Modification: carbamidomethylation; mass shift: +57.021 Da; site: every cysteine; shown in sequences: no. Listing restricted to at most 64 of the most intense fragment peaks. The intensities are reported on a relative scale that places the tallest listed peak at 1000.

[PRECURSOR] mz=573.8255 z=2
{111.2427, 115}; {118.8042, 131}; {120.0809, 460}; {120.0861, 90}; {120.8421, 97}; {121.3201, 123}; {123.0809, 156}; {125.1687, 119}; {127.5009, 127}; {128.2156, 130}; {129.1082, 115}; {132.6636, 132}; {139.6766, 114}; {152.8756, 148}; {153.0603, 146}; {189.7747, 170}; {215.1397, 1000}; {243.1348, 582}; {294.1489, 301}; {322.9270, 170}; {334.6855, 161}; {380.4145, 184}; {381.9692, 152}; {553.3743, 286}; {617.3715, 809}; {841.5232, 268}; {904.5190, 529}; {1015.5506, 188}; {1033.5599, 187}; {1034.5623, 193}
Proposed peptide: IESSLPLLM[Oxidation]K (prob. 0.90)
Molecular formula: C51H91N11O16S
Error: -0.1 ppm
Explained intensity: 55%
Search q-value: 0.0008
Protein match: Glideosome-associated connector (PBANKA_1137800, A0A509APX7)
Protein's organism: Plasmodium berghei
Observed mass: 1145.636 Da
Matched peaks: 215.1397 a2, 243.1348 b2, 294.1489 y2, 553.3743 y5-CH4SO, 617.3715 y5, 904.5190 y8, 1015.5506 y9-H2O, 1033.5599 y9, 1034.5623 y9 iso1

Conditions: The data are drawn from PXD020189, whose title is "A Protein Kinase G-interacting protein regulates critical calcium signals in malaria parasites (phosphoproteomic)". The analysed material came from Plasmodium berghei ANKA. Proteins separated by SDS-PAGE, 180-220 kDa band excised, in-gel trypsin digestion, TiO2 then Fe-NTA phosphopeptide enrichment; nanoLC C18 90 min gradient, Orbitrap Fusion Lumos DDA with HCD. Conditions of this sample: strain: ANKA. Protease: trypsin. Instrument for these spectra: Orbitrap Fusion Lumos.